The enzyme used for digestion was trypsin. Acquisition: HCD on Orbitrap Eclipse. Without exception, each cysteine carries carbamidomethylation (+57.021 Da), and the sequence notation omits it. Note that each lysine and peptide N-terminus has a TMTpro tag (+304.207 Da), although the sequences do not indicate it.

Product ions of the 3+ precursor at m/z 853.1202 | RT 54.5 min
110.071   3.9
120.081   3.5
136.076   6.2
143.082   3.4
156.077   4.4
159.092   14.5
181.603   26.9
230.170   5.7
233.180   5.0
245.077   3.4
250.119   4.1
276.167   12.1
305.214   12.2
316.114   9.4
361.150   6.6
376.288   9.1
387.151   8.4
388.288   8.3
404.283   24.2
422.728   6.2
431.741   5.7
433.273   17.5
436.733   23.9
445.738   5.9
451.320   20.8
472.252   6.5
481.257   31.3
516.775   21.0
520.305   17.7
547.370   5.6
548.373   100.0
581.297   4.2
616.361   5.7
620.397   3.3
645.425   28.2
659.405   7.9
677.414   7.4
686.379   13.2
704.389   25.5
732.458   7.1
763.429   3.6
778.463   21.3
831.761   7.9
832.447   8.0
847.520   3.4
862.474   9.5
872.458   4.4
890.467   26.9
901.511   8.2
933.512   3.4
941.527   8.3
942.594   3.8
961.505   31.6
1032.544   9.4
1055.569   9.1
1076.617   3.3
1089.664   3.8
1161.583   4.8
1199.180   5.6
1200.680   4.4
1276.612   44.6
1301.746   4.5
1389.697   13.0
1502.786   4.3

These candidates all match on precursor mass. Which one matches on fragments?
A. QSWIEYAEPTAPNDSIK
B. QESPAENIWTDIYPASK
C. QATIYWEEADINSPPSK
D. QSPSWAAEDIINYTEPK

Select D (QSPSWAAEDIINYTEPK). Series b and y, matched ions: 3 for A, 2 for B, 3 for C and 16 for D.

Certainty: 0.99
Fragment annotation: 136.08 immonium Y | 143.08 internal AA | 159.09 immonium W | 245.08 internal ED | 305.21 cleaved tag | 316.11 internal AED | 387.15 internal AAED | 433.27 b1 | 451.32 y1 | 520.31 b2 | 548.37 y2 | 659.41 y3-H2O | 677.41 y3 | 686.38 b4-H2O | 704.39 b4 | 778.46 y4 | 862.47 a5 | 872.46 b5-H2O | 890.47 b5 | 933.51 a6 | 941.53 y5 | 961.51 b6 | 1032.54 b7 | 1055.57 y6 | 1161.58 b8 | 1276.61 b9 | 1389.70 b10 | 1502.79 b11